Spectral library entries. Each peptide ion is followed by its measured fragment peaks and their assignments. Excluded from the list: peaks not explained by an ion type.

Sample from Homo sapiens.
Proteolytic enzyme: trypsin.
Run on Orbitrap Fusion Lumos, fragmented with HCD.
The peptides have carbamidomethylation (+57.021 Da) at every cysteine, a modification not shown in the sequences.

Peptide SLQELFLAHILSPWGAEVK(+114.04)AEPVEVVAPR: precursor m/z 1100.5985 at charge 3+
(272.175, 9) <y_2>
(343.212, 13) <y_3>
(654.867, 11) <y_11^2>
(866.511, 100) <y_8>
(974.520, 15) <y_17^2>
(995.549, 41) <y_9>
(1039.547, 19) <b_9>
(1066.591, 85) <y_10>
(1152.638, 27) <b_10>
(1199.653, 21) <y_21^2>
(1235.167, 17) <y_22^2>
(1265.736, 51) <b_11>
(1308.719, 62) <y_11>
(1334.734, 22) <b_12-H2O>
(1352.767, 33) <b_12>
(1407.797, 27) <y_12>
(1635.883, 14) <b_14>
(1992.044, 19) <b_18>
Estimated confidence: almost certain

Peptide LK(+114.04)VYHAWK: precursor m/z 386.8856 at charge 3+
(110.071, 38) <Imm-H>
(129.102, 100) <y_1-H2O>
(130.086, 23) <y_1-NH3>
(136.075, 46) <Imm-Y>
(147.112, 40) <y_1>
(159.091, 21) <Imm-W>
(271.144, 24) <y_4^2>
(316.168, 7) <y_2-NH3>
(333.192, 32) <y_2>
(352.681, 8) <y_5^2>
(372.166, 23) <internal YHA>
(395.183, 9) <internal HAW>
(400.199, 22) <internal VYH>
(402.215, 19) <y_6^2>
(404.230, 40) <y_3>
(471.237, 15) <internal VYHA>
(523.287, 6) <y_7^2>
(541.289, 37) <y_4>
(704.352, 52) <y_5>
(803.420, 35) <y_6>
Estimated confidence: almost certain

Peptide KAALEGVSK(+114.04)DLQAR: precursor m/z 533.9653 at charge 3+
(175.119, 18) <y_1>
(374.216, 31) <y_3>
(466.255, 32) <y_7^2>
(470.268, 18) <y_4-NH3>
(487.296, 62) <y_4>
(496.284, 44) <b_5-NH3>
(528.289, 79) <prec-NH3^3>
(570.323, 30) <b_6>
(602.327, 100) <y_5>
(669.391, 45) <b_7>
(844.454, 23) <y_6>
(931.500, 53) <y_7>
Estimated confidence: almost certain

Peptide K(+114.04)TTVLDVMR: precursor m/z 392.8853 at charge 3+
(158.092, 4) <y_1-NH3>
(173.127, 9) <internal TV-CO>
(175.118, 38) <y_1>
(187.107, 10) <internal DV-CO>
(201.123, 8) <internal TV>
(215.103, 7) <internal DV>
(229.118, 7) <internal LD>
(289.133, 18) <y_2-NH3>
(306.159, 27) <y_2>
(326.182, 14) <b_2-H2O>
(344.190, 7) <b_2>
(405.228, 68) <y_3>
(427.230, 14) <b_3-H2O>
(445.240, 28) <b_3>
(503.229, 5) <y_4-NH3>
(516.314, 4) <a_4>
(520.254, 100) <y_4>
(526.297, 9) <b_4-H2O>
(544.308, 32) <b_4>
(633.338, 65) <y_5>
(732.405, 10) <y_6>
Estimated confidence: almost certain